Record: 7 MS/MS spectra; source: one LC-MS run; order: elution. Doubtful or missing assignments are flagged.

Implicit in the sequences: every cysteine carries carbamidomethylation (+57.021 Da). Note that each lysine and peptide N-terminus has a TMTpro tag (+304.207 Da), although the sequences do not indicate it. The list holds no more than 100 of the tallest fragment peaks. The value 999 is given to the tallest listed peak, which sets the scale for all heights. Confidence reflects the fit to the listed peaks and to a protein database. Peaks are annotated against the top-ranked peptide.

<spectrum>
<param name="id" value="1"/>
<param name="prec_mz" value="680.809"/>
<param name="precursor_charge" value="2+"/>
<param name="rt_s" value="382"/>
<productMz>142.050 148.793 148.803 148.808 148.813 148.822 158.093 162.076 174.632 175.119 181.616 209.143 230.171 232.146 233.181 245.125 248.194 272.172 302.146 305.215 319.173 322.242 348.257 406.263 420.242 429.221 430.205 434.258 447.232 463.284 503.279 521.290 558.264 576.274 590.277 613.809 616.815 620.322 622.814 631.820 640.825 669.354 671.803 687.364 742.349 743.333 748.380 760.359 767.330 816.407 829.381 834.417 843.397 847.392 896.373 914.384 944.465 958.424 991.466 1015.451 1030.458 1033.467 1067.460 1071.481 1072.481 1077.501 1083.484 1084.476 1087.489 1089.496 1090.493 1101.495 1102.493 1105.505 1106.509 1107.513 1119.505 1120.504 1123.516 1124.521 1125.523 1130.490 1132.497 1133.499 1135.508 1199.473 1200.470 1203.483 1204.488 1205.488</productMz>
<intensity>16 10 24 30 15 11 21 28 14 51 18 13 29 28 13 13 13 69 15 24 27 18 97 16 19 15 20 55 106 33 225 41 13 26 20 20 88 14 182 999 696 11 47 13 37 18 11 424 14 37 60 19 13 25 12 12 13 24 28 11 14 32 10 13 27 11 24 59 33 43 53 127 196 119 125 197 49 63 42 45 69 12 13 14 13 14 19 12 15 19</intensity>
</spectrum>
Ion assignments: 158.093 (y1-NH3+), 175.119 (y1+), 245.125 (y2-NH3+), 302.146 (y3-NH3+), 305.215 (intact tag), 319.173 (y3+), 406.263 (a1+), 429.221 (y4-H2O+), 430.205 (y4-NH3+), 434.258 (b1+), 447.232 (y4+), 503.279 (b2-H3PO4+), 558.264 (y5-H2O+), 576.274 (y5+), 631.820 (prec-H3PO4++), 671.803 (prec-H2O++), 687.364 (b4-H3PO4+), 742.349 (y7-H2O+), 743.333 (y7-NH3+), 760.359 (y7+), 767.330 (b4-H2O+), 816.407 (b5-H3PO4+), 829.381 (y8-H3PO4+), 896.373 (b5-H2O+), 914.384 (b5+), 944.465 (b6-H3PO4+)
Likeliest peptide: ES(ph)PSEQGSR (confidence 99%)
Theoretical neutral mass: 1359.5992 Da | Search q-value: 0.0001 | Observed mass: 1359.603 Da

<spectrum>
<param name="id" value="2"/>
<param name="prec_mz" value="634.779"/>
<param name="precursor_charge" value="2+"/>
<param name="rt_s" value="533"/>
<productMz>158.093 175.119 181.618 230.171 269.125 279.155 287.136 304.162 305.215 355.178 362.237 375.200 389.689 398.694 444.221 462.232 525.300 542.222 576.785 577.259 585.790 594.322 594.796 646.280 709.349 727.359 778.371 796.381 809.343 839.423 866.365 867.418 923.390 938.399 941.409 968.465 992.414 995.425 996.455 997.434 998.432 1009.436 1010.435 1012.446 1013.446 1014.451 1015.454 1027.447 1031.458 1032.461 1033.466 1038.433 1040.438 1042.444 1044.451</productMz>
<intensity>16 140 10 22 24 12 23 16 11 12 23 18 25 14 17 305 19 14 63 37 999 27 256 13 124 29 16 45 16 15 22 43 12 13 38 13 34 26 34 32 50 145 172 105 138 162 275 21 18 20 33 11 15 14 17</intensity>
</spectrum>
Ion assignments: 158.093 (y1-NH3+), 175.119 (y1+), 287.136 (y2-NH3+), 304.162 (y2+), 305.215 (intact tag), 362.237 (b1+), 375.200 (y3+), 444.221 (y4-H2O+), 462.232 (y4+), 525.300 (b2+), 577.259 (y5+), 585.790 (prec-H3PO4++), 594.322 (b3-H3PO4+), 646.280 (y6-H3PO4+), 709.349 (b4-H3PO4+), 796.381 (b5-H3PO4+), 809.343 (y7-H3PO4+), 867.418 (b6-H3PO4+), 996.455 (b7-H3PO4+)
Likeliest peptide: GYS(ph)DSAER (confidence 99%)
Theoretical neutral mass: 1267.5407 Da | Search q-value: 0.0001 | Observed mass: 1267.543 Da

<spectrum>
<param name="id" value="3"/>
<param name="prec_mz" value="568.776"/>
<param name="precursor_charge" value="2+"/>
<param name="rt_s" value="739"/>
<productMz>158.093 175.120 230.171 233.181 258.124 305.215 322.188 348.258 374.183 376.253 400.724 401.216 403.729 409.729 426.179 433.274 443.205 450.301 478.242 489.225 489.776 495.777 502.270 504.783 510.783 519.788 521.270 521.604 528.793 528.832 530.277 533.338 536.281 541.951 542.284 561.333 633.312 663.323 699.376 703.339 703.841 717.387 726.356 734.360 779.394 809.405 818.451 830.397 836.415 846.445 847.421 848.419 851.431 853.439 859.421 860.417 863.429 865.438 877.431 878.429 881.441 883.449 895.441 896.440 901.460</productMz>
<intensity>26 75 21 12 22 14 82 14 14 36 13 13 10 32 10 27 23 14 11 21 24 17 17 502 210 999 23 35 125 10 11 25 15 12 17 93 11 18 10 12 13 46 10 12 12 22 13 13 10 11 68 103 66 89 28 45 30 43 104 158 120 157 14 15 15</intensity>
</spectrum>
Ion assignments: 158.093 (y1-NH3+), 175.120 (y1+), 305.215 (intact tag), 322.188 (y2+), 348.258 (a1+), 376.253 (b1+), 433.274 (b2+), 478.242 (y4-H3PO4+), 519.788 (prec-H3PO4++), 533.338 (a3+), 561.333 (b3+), 663.323 (y6-H3PO4+), 717.387 (b5-H3PO4+)
Likeliest peptide: AGQSS(ph)FR (confidence 60%) or AGQS(ph)SFR (confidence 35%)
Too few site-determining ions to place the modification firmly.
Observed mass: 1135.537 Da

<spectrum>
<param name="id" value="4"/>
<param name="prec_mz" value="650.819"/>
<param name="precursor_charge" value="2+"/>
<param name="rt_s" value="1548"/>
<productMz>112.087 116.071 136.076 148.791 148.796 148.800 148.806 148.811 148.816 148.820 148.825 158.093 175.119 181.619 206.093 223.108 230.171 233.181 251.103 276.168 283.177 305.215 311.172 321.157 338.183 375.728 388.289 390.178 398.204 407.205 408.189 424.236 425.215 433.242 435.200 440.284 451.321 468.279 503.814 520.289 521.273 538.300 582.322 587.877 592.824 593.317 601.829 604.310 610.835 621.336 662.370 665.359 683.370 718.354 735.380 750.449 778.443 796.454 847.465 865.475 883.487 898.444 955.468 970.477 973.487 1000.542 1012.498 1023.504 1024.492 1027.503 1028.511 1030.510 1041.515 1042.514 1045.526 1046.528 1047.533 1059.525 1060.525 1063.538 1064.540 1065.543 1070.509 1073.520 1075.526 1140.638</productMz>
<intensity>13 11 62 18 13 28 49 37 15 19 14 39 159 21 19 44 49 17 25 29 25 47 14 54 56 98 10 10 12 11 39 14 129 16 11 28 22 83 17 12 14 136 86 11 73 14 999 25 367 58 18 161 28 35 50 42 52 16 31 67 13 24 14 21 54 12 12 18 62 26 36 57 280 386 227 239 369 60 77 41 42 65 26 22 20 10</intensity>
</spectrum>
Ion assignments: 112.087 (imm(R-NH3)), 136.076 (imm(Y)), 158.093 (y1-NH3+), 175.119 (y1+), 305.215 (intact tag), 311.172 (y5-H3PO4++), 321.157 (y2-NH3+), 338.183 (y2+), 407.205 (y3-H2O+), 408.189 (y3-NH3+), 425.215 (y3+), 440.284 (a1+), 468.279 (b1+), 520.289 (y4-H2O+), 521.273 (y4-NH3+), 538.300 (y4+), 582.322 (b2+), 601.829 (prec-H3PO4++), 621.336 (y5-H3PO4+), 665.359 (b3-H3PO4+), 735.380 (y6-H3PO4+), 778.443 (b4-H3PO4+), 865.475 (b5-H3PO4+)
Likeliest peptide: YNT(ph)ISYR (confidence 99%)
Theoretical neutral mass: 1299.6185 Da | Observed mass: 1299.623 Da

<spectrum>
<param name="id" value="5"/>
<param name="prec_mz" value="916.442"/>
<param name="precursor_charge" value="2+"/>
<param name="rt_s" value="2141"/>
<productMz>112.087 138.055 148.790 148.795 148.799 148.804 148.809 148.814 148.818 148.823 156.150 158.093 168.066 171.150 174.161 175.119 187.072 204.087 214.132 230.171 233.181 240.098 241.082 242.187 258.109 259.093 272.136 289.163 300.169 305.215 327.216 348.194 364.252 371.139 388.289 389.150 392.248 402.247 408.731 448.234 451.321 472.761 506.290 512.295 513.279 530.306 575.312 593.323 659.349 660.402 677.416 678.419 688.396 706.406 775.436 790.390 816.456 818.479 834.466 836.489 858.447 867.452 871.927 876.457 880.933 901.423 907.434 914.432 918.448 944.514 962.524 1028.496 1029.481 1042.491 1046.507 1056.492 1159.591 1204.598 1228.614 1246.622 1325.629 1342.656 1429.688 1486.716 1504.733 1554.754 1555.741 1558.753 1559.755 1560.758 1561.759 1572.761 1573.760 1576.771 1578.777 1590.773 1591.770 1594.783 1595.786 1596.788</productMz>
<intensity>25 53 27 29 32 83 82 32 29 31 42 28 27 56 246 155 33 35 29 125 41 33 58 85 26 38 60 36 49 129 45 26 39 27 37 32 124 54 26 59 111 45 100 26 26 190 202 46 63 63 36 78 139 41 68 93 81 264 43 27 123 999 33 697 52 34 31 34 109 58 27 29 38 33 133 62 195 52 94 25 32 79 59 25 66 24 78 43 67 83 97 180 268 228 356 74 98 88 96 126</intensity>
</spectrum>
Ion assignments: 112.087 (imm(R-NH3)), 158.093 (y1-NH3+), 175.119 (y1+), 272.136 (y2-NH3+), 289.163 (y2+), 305.215 (intact tag), 364.252 (a1+), 371.139 (QME-H2O internal), 389.150 (QME internal), 392.248 (b1+), 402.247 (y3+), 506.290 (b2+), 512.295 (y4-H2O+), 513.279 (y4-NH3+), 530.306 (y4+), 575.312 (b3-H3PO4+), 659.349 (y5+), 688.396 (b4-H3PO4+), 790.390 (y6+), 816.456 (b5-H3PO4+), 867.452 (prec-H3PO4++), 901.423 (y7-NH3+), 907.434 (prec-H2O++), 914.432 (b5+), 918.448 (y7+), 944.514 (b6-H3PO4+), 1028.496 (y8-H2O+), 1029.481 (y8-NH3+), 1042.491 (b6+), 1046.507 (y8+), 1159.591 (y9+), 1204.598 (b8-H3PO4+), 1228.614 (y10-H3PO4+), 1342.656 (y11-H3PO4+)
Likeliest peptide: SNS(ph)IQQMEQLNR (confidence 99%)
Theoretical neutral mass: 1830.8620 Da | Observed mass: 1830.869 Da

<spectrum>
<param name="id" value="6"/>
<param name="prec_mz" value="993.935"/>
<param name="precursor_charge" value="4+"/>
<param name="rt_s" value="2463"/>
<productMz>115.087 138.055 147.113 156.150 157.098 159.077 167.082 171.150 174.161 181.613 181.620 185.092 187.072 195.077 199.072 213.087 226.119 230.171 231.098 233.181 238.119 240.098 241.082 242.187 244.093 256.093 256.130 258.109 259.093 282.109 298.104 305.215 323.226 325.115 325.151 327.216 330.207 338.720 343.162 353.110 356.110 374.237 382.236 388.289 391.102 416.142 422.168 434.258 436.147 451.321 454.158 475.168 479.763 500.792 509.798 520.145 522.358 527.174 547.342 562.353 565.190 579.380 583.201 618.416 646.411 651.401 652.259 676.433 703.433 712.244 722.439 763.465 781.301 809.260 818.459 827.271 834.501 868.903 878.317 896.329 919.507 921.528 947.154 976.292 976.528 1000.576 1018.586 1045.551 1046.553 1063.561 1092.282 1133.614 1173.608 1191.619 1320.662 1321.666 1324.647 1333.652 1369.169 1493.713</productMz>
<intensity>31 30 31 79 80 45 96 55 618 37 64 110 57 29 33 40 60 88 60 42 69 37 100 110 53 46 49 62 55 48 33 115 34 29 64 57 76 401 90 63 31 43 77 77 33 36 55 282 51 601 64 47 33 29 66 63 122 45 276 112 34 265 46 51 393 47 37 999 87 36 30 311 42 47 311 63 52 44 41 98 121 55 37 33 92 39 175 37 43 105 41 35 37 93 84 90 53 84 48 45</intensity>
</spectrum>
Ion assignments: 157.098 (VG internal), 159.077 (TG internal), 167.082 (PS-H2O internal), 185.092 (PS internal), 187.072 (EG internal), 213.087 (DP internal), 226.119 (QP internal), 231.098 (ET internal), 238.119 (PSA-H2O internal), 240.098 (QE-H2O internal), 241.082 (EE-H2O internal), 244.093 (NE internal), 256.130 (PSA internal), 258.109 (QE internal), 259.093 (EE internal), 305.215 (intact tag), 330.207 (y3-NH3++), 338.720 (y3++), 343.162 (PSAS internal), 382.236 (y4++), 416.142 (EGDN internal), 434.258 (b1+), 451.321 (y1+), 475.168 (TEED internal), 500.792 (y7-H2O++), 509.798 (y7++), 547.342 (b2+), 562.353 (y2-NH3+), 579.380 (y2+), 618.416 (a3+), 646.411 (b3+), 676.433 (y3+), 703.433 (b4+), 763.465 (y4+), 818.459 (b5+), 834.501 (y5+), 919.507 (b6+), 921.528 (y6+), 976.528 (b7+), 1000.576 (y7-H2O+), 1018.586 (y7+), 1045.551 (b8-H2O+), 1046.553 (b8-H2O+ 13C), 1063.561 (b8+), 1133.614 (y8+), 1173.608 (b9-H2O+), 1191.619 (b9+), 1320.662 (b10+), 1321.666 (b10+ 13C)
Likeliest peptide: ELVGDTGSQEGDNEQPS(ph)GS(ph)ETEEDPSASPQK (confidence 55%) or ELVGDTGSQEGDNEQPS(ph)GSET(ph)EEDPSASPQK (confidence 20%) or ELVGDTGSQEGDNEQPSGS(ph)ET(ph)EEDPSASPQK (confidence 20%)
Too few site-determining ions to place the modification firmly.
Observed mass: 3971.711 Da

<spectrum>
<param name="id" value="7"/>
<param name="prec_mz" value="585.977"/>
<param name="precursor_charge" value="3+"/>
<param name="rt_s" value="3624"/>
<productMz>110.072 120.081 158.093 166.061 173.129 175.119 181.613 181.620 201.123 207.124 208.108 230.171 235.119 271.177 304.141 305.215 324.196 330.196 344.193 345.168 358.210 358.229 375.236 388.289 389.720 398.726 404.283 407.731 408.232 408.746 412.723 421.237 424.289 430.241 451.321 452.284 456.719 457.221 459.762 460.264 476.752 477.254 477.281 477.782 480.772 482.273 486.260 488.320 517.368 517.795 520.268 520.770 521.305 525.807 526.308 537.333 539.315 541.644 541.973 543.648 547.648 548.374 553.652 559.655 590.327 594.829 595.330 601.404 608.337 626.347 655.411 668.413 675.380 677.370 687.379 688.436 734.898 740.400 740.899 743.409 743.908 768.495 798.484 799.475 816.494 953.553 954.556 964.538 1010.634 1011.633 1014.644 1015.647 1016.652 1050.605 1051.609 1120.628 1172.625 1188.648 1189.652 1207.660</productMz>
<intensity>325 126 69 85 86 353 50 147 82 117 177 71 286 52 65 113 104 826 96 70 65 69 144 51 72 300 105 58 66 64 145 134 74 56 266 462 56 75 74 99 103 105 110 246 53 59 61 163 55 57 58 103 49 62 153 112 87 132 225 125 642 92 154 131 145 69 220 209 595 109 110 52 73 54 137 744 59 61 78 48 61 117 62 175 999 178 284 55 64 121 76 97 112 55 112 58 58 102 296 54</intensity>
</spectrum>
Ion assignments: 110.072 (imm(H)), 120.081 (imm(F)), 158.093 (y1-NH3+), 175.119 (y1+), 271.177 (y2-NH3+), 305.215 (intact tag), 358.210 (y3-NH3+), 375.236 (y3+), 424.289 (a1+), 452.284 (b1+), 477.281 (y8++), 488.320 (y4+), 521.305 (b2-H2O+), 525.807 (y9++), 539.315 (b2+), 601.404 (y5+), 608.337 (b3-H3PO4+), 688.436 (y6+), 798.484 (y7-H2O+), 799.475 (y7-NH3+), 816.494 (y7+), 953.553 (y8+), 1050.605 (y9+)
Likeliest peptide: FSS(ph)PHQSLLSIR (confidence 98%)
Theoretical neutral mass: 1754.9041 Da | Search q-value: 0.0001 | Observed mass: 1754.909 Da

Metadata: Taxonomy: Mus musculus. Sample conditions: strain: C57BL/6J; material: substantia nigra; extract: phosphopeptide enrichment (Fe-NTA); method: TMTpro multiplex, Orbitrap LC-MS/MS; mixed conditions: alpha-synuclein monomer or preformed fibril injection, normoxia (21% oxygen) or hypoxia (11% oxygen). Peptides were produced with trypsin as the protease. Precursor fragmentation: HCD.